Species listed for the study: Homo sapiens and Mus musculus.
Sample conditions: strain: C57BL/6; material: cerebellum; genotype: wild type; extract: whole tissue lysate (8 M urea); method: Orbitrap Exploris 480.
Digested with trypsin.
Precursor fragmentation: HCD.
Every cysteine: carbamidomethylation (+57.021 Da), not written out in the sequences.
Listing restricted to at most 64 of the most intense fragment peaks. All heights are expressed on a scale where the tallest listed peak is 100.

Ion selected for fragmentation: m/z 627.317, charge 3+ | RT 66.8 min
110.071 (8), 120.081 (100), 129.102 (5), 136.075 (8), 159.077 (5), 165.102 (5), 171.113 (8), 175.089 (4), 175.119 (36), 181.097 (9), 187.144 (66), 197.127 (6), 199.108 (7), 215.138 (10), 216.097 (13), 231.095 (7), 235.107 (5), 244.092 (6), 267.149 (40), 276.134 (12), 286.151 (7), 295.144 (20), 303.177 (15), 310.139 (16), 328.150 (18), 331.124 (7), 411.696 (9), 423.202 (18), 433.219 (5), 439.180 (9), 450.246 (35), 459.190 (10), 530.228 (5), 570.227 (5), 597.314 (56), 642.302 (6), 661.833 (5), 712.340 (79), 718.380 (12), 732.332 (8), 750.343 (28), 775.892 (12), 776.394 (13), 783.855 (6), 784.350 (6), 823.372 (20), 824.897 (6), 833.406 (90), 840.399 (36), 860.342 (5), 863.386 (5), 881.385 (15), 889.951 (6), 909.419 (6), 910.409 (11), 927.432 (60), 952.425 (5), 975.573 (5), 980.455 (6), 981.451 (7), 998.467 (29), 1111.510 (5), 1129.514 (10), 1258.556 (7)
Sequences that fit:
- TIDDLEERLYSQLER (99%)
Modifications: none
Bonds covered: 7 of 14
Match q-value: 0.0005
Observed mass: 1878.929 Da
Residues whose order the peaks leave open: E7-E14
Interpreted peaks: 136.075 imm(Y), 175.119 y1, 187.144 a2, 197.127 b2-H2O, 215.138 b2, 286.151 y2-H2O, 597.314 y9 2+, 661.833 y10 2+, 718.380 y11 2+, 775.892 y12 2+, 776.394 y12 2+ isotope, 824.897 y13-NH3 2+, 833.406 y13 2+, 889.951 y14 2+
Likely also present: FFQPTEMASQDFFQR, charge 3, m/z 626.95; its peaks: 295.144 b2, 303.177 y2, 423.202 b3, 450.246 y3, 712.340 y5, 750.343 b6, 840.399 y6, 881.385 b7, 927.432 y7, 952.425 b8, 998.467 y8, 1129.514 y9, 1258.556 y10